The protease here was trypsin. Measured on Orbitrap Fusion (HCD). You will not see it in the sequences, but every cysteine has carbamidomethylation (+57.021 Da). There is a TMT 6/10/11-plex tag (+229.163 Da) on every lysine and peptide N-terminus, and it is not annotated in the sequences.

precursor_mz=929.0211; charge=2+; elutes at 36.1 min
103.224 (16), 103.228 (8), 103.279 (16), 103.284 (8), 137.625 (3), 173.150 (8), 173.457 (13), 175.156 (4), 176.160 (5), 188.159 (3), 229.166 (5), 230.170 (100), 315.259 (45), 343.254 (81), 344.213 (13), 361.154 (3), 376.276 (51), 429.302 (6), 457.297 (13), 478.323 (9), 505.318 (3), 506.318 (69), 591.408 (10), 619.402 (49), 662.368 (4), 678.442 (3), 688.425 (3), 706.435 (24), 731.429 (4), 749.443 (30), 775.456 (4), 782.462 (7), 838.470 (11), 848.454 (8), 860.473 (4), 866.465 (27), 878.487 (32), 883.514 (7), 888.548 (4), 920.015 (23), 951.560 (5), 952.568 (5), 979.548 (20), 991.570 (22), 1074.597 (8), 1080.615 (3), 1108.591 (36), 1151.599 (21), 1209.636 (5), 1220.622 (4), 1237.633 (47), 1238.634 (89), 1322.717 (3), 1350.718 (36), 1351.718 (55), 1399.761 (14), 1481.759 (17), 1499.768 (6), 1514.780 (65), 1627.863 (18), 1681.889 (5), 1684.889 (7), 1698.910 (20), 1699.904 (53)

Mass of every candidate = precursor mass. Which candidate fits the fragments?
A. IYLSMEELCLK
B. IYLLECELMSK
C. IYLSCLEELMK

Answer C: IYLSCLEELMK. b and y ions matched: 10 for A, 8 for B and 18 for C.

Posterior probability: 0.99
Explained peaks: intact tag 230.170 | a1 315.259 | b1 343.254 | internal LSC 361.154 | y1 376.276 | a2 478.323 | b2 506.318 | a3 591.408 | b3 619.402 | a4 678.442 | b4-H2O 688.425 | b4 706.435 | y4-H2O 731.429 | y4 749.443 | a5 838.470 | b5-H2O 848.454 | y5-H2O 860.473 | b5 866.465 | y5 878.487 | p-H2O^2+ 920.015 | a6 951.560 | b6 979.548 | y6 991.570 | b7 1108.591 | y7 1151.599 | a8 1209.636 | y8-H2O 1220.622 | b8 1237.633 | y8 1238.634 | a9 1322.717 | b9 1350.718 | y9 1351.718 | b10 1481.759 | y10 1514.780
Another precursor seems to contribute: NLPLDVAIECLTLR (2+), giving b2 457.297 | y5 662.368 | b5 782.462 | b7 952.568 | y9 1074.597 | y12 1399.761